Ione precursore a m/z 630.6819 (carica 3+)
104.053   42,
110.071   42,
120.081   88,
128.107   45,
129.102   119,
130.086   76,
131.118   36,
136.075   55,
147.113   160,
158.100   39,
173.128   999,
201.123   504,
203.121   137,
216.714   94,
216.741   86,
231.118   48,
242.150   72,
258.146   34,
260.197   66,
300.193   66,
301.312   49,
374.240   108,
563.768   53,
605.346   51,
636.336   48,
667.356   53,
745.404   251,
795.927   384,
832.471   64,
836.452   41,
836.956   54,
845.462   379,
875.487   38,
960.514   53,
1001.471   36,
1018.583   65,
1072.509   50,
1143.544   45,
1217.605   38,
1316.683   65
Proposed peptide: SIVTGVEEGRLIFDNLK
How sure: 99%
Calculated monoisotopic mass: 1889.0258 Da; Share of listed intensity explained: 74%; Bonds covered: 8 of 16; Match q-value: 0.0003; Neutral mass: 1889.024 Da; Peptide ends: one end was not made by the enzyme
Explained peaks:
| m/z | ion |
|---|---|
| 147.113 | y1 +K |
| 260.197 | y2 +L |
| 374.240 | y3 +N |
| 636.336 | y5 +FD |
| 667.356 | y11²⁺ |
| 745.404 | y13²⁺ +GV |
| 795.927 | y14²⁺ +T |
| 845.462 | y15²⁺ +V |
| 201.123 | b2 +SI |
| 300.193 | b3 +V |
| 129.102 | y1-H2O |
| 130.086 | y1-NH3 |
| 1316.683 | y11-NH3 |
| 836.452 | y15-H2O²⁺ |
| 836.956 | y15-NH3²⁺ |
| 173.128 | a2 |
| 258.146 | internal-VTG |
| 120.081 | immonium F |

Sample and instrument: Organism: Mus musculus. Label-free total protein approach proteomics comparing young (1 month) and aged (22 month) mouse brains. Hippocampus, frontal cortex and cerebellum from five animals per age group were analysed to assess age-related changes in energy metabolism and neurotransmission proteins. Experimental condition: strain: C57BL/10J; extract: SDS lysate, MED FASP LysC and trypsin digest. Digestion enzyme: trypsin. The instrument in this experiment was Q Exactive HF; ions were fragmented by HCD.